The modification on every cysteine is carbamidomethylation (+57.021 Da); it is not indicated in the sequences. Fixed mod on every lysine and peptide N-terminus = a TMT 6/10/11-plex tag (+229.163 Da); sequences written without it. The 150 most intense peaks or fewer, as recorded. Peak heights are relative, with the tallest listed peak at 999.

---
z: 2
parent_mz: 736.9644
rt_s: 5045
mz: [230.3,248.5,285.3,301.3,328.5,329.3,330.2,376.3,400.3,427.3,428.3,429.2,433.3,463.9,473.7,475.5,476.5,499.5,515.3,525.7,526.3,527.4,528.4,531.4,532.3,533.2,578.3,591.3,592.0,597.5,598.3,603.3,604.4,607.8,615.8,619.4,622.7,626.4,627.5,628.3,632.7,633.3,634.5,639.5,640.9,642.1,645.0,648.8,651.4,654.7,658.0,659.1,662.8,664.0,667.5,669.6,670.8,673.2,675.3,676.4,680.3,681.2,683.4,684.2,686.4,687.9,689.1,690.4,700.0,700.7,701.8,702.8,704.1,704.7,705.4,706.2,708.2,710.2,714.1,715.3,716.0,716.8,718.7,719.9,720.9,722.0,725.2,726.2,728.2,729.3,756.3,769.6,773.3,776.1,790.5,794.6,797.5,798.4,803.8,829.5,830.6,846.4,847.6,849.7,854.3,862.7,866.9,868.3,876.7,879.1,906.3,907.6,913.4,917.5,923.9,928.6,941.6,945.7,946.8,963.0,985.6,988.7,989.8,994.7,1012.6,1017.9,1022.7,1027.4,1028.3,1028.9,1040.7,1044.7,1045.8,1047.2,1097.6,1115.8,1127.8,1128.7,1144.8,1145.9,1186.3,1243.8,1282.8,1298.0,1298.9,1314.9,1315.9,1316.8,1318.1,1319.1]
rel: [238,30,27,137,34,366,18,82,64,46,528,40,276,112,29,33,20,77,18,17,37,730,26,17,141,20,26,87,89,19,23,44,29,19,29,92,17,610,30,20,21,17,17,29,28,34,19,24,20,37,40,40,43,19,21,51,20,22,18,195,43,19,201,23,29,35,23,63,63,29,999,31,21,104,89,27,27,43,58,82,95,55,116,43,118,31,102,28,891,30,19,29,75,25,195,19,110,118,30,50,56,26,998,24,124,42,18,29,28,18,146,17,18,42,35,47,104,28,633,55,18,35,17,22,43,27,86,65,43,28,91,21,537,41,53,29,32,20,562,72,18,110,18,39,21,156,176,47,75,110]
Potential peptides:
  VVVVGNGSVGK (high)
Chemical formula: C60[13C]8H119N15[15N]2O18 | Error: +1.0 ppm | Intensity explained: 57% | Backbone bonds with an ion: 10 of 10 | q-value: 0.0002 | From protein: Ras-related protein Rab-23 (PAPYR_172, A0ABQ8UZG0) | Residues: 14-24 | Taxon: Paratrimastix pyriformis | Order not shown by the fragments: none
Peaks accounted for:
a1: 301.3
b1: 329.3
y1: 376.3
a2: 400.3
b2: 428.3
b2 M+1: 429.2
y2: 433.3
a3: 499.5
b3: 527.4
b3 M+1: 528.4
y3: 532.3
y3 M+1: 533.2
y4: 619.4
b4: 626.4
b4 M+1: 627.5
y5: 676.4
b5: 683.4
b5 M+1: 684.2
precursor-H2O²⁺: 728.2
y6: 790.5
b6: 797.5
y7-H2O: 829.5
y7: 847.6
b7: 854.3
y8-H2O: 928.6
b8: 941.6
y8: 946.8
b9-H2O: 1022.7
b9: 1040.7
y9: 1045.8
b10: 1097.6
y10: 1144.8
y10 M+1: 1145.9

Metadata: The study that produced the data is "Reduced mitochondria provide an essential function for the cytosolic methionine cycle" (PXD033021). Organism of origin: Paratrimastix pyriformis. Experimental condition: material: cells; tmt channels: differential centrifugation subcellular fractions (LOPIT). Digested with trypsin. The measurements used Orbitrap Fusion as the mass spectrometer and CID for fragmentation. Fragment masses are of low resolution, good to about 0.5 m/z.